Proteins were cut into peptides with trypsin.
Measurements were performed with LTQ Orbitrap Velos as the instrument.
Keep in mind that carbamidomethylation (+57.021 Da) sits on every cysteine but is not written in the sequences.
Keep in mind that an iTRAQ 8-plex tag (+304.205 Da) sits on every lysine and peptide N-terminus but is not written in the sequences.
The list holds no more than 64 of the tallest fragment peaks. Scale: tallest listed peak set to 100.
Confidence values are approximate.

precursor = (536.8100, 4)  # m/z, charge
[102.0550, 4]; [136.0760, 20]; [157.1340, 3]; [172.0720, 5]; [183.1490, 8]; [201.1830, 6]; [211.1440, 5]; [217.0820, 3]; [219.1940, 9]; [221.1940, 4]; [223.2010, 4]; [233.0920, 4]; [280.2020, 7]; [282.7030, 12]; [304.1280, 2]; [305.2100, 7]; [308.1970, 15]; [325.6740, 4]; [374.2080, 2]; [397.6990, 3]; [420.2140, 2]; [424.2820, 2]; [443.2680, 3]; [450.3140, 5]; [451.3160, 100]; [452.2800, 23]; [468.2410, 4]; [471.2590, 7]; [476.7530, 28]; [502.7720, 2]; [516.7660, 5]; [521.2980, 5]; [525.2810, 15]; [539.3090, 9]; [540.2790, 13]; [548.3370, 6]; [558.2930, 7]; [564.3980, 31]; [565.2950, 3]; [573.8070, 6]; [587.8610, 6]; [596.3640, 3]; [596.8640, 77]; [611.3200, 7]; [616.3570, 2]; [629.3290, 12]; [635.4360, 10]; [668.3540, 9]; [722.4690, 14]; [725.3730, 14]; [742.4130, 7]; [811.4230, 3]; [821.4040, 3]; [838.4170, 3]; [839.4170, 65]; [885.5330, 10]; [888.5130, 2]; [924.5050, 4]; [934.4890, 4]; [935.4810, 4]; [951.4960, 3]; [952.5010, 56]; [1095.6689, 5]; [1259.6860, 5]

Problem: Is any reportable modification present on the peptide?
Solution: Negative.

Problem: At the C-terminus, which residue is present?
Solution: The residue is lysine (K).

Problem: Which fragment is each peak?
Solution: y1 +K = 451.3160, y2 +I = 564.3980, y2++ = 282.7030, y3 +A = 635.4360, y4 +S = 722.4690, y5 +Y = 885.5330, y5++ = 443.2680, y7 +PI = 1095.6689, y7++ = 548.3370, y8++ +P = 596.8640, b1 +F = 452.2800, b2 +S = 539.3090, b3 +E = 668.3540, b4 +G = 725.3730, b5 +N = 839.4170, b6 +L = 952.5010, b9 +PPI = 1259.6860, y8-H2O++ = 587.8610, b2-H2O = 521.2980, b5-H2O = 821.4040, b6-H2O = 934.4890, b6-NH3 = 935.4810, a1 = 424.2820, a5 = 811.4230, a6 = 924.5050, int GN = 172.0720, int LP-CO = 183.1490, int LP = 211.1440, int SE = 217.0820, int LPP = 308.1970, int PIY = 374.2080, int PPIY = 471.2590, int PPIYS = 558.2930, int PPIYSA = 629.3290, imm(E) = 102.0550, imm(Y) = 136.0760, tag ion = 305.2100

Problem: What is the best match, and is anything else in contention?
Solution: FSEGNLPPIYSAIK (almost certain, 99%)

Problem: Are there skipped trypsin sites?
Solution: No site was missed.